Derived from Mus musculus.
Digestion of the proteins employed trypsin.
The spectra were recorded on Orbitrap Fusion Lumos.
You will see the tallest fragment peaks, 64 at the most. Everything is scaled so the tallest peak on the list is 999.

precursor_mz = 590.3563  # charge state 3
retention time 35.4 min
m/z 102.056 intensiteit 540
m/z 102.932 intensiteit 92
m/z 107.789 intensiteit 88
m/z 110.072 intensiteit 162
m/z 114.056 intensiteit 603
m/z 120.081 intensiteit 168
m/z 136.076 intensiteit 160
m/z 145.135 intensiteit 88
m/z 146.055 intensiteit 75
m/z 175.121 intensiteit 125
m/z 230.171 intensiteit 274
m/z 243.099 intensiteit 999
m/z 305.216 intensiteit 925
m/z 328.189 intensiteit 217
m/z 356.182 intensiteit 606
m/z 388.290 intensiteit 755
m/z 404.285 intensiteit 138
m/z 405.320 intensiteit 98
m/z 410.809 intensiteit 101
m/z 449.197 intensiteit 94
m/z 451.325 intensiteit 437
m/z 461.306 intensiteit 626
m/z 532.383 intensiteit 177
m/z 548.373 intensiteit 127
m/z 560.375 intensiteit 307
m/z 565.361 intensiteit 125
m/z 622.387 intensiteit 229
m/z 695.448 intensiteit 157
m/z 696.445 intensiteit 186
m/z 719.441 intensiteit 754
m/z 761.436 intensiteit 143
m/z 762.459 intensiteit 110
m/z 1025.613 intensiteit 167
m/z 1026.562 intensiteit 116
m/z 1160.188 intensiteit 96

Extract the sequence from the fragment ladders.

The precursor is at m/z 590.3563, its charge is 3+, and its neutral mass is 1768.047 Da.

y fragments, read from the C-terminus, starting with one water and one proton (19.018):
y1 451.325: +432.307 = K(+304.21)
y2 565.361: +114.036 = N
y3 622.387: +57.026 = G
y4 719.441: +97.054 = P
Step from the final y ion to the whole peptide (MH+): 1049.61 = a gap, not read here

b series, reading in from the N-terminus, initial value a proton (1.007):
b1 114.056: +113.049 = A with the terminal +42.01
b2 243.099: +129.043 = E
b3 356.182: +113.083 = L/I

Between the cleavages of b 356.182 and y 719.441, by the precursor mass: 694.44 = a gap, not read here

Reading, N- to C-terminus: (+42.01)-AEL(694.44 Da)PGNK(+304.21) (unresolved stretches are given as masses). Mass does not tell L from I, so L stands for either.

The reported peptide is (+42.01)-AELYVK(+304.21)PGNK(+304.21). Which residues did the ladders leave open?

694.44 Da is YVK(+304.21), whose residues add up to 694.434.
Its calculated mass is 1768.038 Da, and the precursor gives 1768.047.

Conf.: confident
Fragment annotation: b(2) = 243.099 | cleaved tag = 305.216 | y(4) = 719.441 | b(3) = 356.182 | b(1) = 114.056 | E immonium = 102.056 | y(1) = 451.325 | y(3) = 622.387 | a(3) = 328.189 | int. VK(+304.21) = 532.383 | Y immonium = 136.076 | int. YVK(+304.21) = 695.448 | y(2) = 565.361